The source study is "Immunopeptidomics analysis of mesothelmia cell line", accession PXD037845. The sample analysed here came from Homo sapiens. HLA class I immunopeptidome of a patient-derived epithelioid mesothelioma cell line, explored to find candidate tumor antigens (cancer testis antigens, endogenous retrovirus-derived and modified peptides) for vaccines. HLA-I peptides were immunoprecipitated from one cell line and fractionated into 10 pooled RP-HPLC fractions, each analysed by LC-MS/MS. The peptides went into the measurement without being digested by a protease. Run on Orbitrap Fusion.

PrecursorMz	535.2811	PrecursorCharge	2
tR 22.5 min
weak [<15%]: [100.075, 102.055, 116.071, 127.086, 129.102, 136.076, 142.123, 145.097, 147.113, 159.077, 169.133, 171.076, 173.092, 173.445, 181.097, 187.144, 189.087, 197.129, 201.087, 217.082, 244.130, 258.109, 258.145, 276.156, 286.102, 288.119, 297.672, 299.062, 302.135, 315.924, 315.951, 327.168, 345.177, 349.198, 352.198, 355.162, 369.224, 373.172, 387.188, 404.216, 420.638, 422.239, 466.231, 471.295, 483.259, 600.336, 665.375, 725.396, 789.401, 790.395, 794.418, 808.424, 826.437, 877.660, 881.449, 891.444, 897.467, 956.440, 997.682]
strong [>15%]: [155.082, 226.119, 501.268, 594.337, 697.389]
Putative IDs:
- ATAEPVPQEK - 99%
Modifications: none
Theoretical neutral mass: 1068.5451 Da
Error: +2.3 ppm
Share of listed intensity explained: 71%
Bond coverage: 8 of 9
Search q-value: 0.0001
Source protein: Prostate androgen-regulated mucin-like protein 1 (PARM1, Q6UWI2)
Protein positions: 210-219
Taxon: Homo sapiens
Interpreted peaks: [(147.113, "y1"), (276.156, "y2"), (404.216, "y3"), (501.268, "y4"), (600.336, "y5"), (697.389, "y6"), (349.198, "y6++"), (826.437, "y7"), (897.467, "y8"), (173.092, "b2"), (244.130, "b3"), (373.172, "b4"), (129.102, "y1-H2O"), (258.145, "y2-H2O"), (387.188, "y3-NH3"), (483.259, "y4-H2O"), (808.424, "y7-H2O"), (155.082, "b2-H2O"), (226.119, "b3-H2O"), (355.162, "b4-H2O"), (145.097, "a2"), (345.177, "a4"), (169.133, "internal-PV-CO"), (197.129, "internal-PV"), (201.087, "internal-AE"), (258.109, "internal-QE"), (302.135, "internal-TAE"), (422.239, "internal-PVPQ"), (102.055, "immonium E")]
Further peaks fit a co-eluting peptide: STSEAPQPPR [z=2] - b2 189.087, y3 369.224, y5 594.337, y6 665.375, y7 794.418, y8 881.449